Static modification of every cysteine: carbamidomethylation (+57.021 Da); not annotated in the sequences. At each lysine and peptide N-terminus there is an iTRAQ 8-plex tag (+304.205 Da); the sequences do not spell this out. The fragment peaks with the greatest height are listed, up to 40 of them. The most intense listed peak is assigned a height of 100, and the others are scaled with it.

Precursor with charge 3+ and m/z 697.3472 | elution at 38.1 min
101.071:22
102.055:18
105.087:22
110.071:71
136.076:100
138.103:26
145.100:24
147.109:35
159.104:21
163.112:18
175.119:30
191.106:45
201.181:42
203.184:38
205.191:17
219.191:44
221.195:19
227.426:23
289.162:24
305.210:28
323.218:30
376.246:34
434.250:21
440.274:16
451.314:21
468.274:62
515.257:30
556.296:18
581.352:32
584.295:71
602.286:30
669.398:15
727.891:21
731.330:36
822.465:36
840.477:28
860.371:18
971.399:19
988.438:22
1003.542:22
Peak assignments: 175.12: y1+; 289.16: y3+; 515.26: y5+; 602.29: y6+; 731.33: y7+; 860.37: y8+; 988.44: y9+; 468.27: b1+; 581.35: b2+; 840.48: b5+; 1003.54: b6+; 971.40: y9-NH3+; 822.47: b5-H2O+; 440.27: a1+; 101.07: imm Q; 102.06: imm E; 136.08: imm Y; 305.21: cleaved tag
Match: YLTGTYVQEESPEGGR
Assignment confidence: 99%
Modifications: only the fixed ones
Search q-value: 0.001

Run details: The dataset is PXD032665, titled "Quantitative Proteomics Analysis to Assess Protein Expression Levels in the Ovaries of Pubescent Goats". The sample material stems from Capra hircus. Sample details: strain: Anhui white goat; material: ovary; itraq mix: prepubertal and pubertal ovaries. Digestion: trypsin. Mass spectrometer used: Q Exactive HF.